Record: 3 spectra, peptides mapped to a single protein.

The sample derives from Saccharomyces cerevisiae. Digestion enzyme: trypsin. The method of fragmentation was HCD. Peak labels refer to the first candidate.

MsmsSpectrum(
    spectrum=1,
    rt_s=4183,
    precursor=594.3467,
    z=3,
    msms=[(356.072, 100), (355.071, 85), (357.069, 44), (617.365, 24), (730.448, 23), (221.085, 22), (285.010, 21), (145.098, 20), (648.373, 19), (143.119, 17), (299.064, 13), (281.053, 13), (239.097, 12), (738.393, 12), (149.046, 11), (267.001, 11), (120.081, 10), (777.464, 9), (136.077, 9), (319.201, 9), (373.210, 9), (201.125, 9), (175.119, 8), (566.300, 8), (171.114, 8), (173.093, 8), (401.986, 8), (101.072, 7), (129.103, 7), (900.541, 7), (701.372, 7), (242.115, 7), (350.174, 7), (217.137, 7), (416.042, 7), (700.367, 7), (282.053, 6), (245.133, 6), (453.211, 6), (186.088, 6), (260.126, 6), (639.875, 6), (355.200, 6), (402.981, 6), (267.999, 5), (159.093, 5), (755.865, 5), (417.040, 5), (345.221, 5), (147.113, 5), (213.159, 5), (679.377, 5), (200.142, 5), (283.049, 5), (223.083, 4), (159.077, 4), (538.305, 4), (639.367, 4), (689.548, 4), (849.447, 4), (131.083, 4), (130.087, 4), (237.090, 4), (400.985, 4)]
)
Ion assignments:
mz,ion
101.072,imm Q
129.103,y1-H2O
130.087,y1-NH3
145.098,a2
147.113,y1
173.093,b2
200.142,y2-H2O
201.125,y2-NH3
242.115,b3-H2O
260.126,b3
319.201,y3
355.200,b4-H2O
373.210,b4
453.211,int. PPNSG
566.300,int. PPNSGI
617.365,y6
639.367,y13-H2O 2+
648.373,y13 2+
730.448,y7
Peptide: TASLLPPNSGILGQLTAK
Estimated probability: 99%

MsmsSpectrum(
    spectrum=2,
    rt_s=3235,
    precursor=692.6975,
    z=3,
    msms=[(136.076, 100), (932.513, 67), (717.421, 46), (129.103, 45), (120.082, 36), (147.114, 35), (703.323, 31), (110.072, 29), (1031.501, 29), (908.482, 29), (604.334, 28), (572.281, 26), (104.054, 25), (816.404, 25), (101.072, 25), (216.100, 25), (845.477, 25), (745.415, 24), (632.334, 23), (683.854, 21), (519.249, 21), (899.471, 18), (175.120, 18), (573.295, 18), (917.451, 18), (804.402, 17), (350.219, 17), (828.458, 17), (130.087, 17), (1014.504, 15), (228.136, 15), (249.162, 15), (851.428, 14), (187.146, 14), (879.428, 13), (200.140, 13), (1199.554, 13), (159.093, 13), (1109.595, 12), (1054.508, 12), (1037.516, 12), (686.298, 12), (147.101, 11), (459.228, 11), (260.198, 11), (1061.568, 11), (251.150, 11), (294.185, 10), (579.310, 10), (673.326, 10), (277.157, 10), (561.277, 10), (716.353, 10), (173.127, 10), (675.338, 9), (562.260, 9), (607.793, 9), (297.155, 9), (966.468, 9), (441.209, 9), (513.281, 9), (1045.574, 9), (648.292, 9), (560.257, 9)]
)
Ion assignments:
mz,ion
101.072,imm Q
104.054,imm M
129.103,y1-H2O
130.087,y1-NH3
147.114,y1
260.198,y2
441.209,b4-NH3
459.228,b8 2+
572.281,b5
604.334,y5
607.793,b11-NH3 2+
686.298,b6-NH3
703.323,b6
717.421,y6
816.404,b7
828.458,y7-NH3
845.477,y7
917.451,b8
932.513,y8
1031.501,b9
1045.574,y9
Peptide: KSNQNMLTNLSQLNETLK
Estimated probability: 99%

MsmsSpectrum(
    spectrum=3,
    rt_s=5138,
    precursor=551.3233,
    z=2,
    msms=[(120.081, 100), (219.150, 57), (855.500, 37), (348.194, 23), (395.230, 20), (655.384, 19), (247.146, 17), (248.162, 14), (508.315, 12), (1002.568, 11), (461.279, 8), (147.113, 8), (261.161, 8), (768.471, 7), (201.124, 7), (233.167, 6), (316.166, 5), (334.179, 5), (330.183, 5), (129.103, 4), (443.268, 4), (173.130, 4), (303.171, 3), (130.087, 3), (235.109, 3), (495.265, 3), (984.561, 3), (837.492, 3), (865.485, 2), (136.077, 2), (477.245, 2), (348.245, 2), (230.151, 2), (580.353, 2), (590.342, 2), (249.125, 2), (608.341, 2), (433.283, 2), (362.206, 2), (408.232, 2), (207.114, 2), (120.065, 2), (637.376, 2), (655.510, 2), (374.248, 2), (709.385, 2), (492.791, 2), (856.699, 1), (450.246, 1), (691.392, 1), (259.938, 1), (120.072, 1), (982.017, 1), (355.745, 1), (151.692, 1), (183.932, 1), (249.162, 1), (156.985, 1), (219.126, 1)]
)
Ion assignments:
mz,ion
120.081,imm F
129.103,y1-H2O
130.087,y1-NH3
147.113,y1
173.130,int. SL-CO
201.124,int. SL
207.114,int. FS-CO
219.150,a2
230.151,y2-H2O
233.167,int. LF-CO
235.109,int. FS
247.146,b2
248.162,y2
249.125,int. FT
261.161,int. LF
316.166,b3-H2O
330.183,int. FSL-H2O
334.179,b3
348.194,int. FSL
362.206,int. LFT
374.248,int. LFL
395.230,y3
408.232,int. FLF
461.279,int. SLFL
495.265,int. FSLF
508.315,y4
637.376,y5-H2O
655.384,y5
768.471,y6
837.492,y7-H2O
855.500,y7
984.561,y8-H2O
1002.568,y8
Peptide: VFSLFLFTK
Estimated probability: 99%

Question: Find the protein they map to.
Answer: MICOS complex subunit MIC60 (MIC60, P36112).

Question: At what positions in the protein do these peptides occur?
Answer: KSNQNMLTNLSQLNETLK (177-194), TASLLPPNSGILGQLTAK (443-460), VFSLFLFTK (461-469).

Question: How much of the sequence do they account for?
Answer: Together they cover 45 out of 540 residues (8%).